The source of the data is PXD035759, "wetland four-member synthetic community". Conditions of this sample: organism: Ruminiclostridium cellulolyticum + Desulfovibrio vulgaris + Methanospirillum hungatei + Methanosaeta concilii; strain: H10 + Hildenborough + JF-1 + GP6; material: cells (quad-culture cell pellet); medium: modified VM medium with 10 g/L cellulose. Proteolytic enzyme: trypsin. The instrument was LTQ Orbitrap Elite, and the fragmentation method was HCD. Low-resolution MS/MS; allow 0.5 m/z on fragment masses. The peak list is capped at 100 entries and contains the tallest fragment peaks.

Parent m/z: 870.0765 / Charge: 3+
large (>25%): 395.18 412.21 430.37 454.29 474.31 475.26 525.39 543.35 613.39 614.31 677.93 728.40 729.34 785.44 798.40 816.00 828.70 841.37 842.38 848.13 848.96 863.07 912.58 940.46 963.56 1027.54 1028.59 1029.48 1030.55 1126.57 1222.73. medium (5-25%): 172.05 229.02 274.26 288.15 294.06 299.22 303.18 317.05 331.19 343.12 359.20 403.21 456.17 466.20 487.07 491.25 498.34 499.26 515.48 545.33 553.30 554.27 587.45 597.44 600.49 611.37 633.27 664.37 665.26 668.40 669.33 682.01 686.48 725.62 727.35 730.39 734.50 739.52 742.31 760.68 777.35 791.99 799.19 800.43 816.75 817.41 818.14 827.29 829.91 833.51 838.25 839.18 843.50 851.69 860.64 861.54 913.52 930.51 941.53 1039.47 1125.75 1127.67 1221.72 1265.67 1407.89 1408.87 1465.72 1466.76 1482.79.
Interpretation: unassigned